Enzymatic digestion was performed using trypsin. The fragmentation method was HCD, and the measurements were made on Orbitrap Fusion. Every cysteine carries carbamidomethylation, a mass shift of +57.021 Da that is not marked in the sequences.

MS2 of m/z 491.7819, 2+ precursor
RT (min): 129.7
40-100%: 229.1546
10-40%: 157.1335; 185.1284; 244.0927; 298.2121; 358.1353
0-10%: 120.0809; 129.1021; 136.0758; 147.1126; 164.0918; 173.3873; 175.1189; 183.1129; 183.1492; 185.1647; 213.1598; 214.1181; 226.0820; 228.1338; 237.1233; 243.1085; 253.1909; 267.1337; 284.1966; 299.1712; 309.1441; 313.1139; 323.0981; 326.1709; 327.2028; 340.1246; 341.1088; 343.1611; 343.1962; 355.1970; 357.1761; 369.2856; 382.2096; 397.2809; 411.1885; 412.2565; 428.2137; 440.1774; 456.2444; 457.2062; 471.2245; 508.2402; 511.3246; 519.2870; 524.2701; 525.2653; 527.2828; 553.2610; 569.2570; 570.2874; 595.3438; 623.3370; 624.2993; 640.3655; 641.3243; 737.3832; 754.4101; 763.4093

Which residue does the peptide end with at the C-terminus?
Leucine or isoleucine, written L/I.

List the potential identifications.
LALVNENPL
Reliability: 99%

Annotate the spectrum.
y2	229.1546
y3	343.1962
b2	185.1284
b3	298.2121
b4	397.2809
b5	511.3246
b6	640.3655
b7	754.4101
y3-NH3	326.1709
y5-NH3	569.2570
b6-NH3	623.3370
b7-NH3	737.3832
a2	157.1335
a4	369.2856
int LV-CO	185.1647
int LV	213.1598
int VN	214.1181
int NE-H2O	226.0820
int NE	244.0927
int ALV	284.1966
int LVN	327.2028
int NEN-H2O	340.1246
int VNE	343.1611
int NEN	358.1353
int LVNE	456.2444
int VNEN	457.2062

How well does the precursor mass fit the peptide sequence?
Since the calculated m/z is 491.7820, the error works out to -0.3 ppm.

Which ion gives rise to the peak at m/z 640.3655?
m/z 640.3655 = b6; the first 6 residues (LALVNE), charge 1+.